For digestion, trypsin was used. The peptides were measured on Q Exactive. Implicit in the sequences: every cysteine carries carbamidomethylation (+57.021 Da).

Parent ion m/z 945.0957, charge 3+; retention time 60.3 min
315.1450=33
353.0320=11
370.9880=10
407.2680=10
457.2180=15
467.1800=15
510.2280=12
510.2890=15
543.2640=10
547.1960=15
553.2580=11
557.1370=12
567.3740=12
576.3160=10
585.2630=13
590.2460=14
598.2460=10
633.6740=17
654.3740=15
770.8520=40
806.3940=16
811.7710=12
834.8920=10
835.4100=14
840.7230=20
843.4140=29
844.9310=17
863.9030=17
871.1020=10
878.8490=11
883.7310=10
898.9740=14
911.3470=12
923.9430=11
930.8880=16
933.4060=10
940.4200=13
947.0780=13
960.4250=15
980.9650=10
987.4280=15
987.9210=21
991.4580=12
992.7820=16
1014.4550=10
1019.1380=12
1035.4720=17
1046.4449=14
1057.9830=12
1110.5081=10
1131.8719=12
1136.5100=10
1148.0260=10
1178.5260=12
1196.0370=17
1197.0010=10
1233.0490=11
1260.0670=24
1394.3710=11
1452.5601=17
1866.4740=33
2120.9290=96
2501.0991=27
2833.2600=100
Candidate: no peptide assigned